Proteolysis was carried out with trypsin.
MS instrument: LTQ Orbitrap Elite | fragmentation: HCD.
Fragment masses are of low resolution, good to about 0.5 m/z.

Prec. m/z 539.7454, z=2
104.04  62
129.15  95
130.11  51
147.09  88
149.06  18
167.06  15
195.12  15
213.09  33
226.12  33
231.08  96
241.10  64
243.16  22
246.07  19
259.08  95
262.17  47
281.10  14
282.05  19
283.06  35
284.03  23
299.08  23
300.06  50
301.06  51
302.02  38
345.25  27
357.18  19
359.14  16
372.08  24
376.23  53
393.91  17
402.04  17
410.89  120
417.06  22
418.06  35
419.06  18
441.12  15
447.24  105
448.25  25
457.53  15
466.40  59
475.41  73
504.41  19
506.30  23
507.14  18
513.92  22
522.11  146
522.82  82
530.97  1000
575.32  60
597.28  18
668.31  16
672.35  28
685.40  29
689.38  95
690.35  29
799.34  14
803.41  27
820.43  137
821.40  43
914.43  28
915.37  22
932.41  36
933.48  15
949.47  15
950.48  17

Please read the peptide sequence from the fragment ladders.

The neutral mass of the precursor (m/z 539.7454, 2+) is 1077.476 Da.

y ladder as read from the C-terminus, with water plus a proton (19.018) as the base:
y1 147.09: +128.07 = K/Q
y2 262.17: +115.08 = D
y3 376.23: +114.06 = N
y4 447.24: +71.01 = A
y5 575.32: +128.08 = K/Q
y6 689.38: +114.06 = N
y7 820.43: +131.05 = M
Last y -> MH+ (whole peptide): 258.05 = perhaps E + E

These singly charged ions give only part of the sequence: [258.05]MN(K/Q)AND(K/Q).

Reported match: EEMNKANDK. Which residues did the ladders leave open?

EE accounts for the 258.05 gap (calc. 258.085).
Whole peptide: calculated 1077.476 Da, measured 1077.476.

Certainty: 0.99
Fragment annotation:
immonium M: 104.04
y1-H2O: 129.15
y1: 147.09
a2: 231.08
b2-H2O: 241.10
b2: 259.08
y2: 262.17
y6++: 345.25
b3-H2O: 372.08
y3: 376.23
y7++: 410.89
y4: 447.24
y4 13C: 448.25
y8++: 475.41
parent-H2O++: 530.97
y5: 575.32
y6-NH3: 672.35
b6-H2O: 685.40
y6: 689.38
y6 13C: 690.35
y7-NH3: 803.41
y7: 820.43
y7 13C: 821.40
b8-H2O: 914.43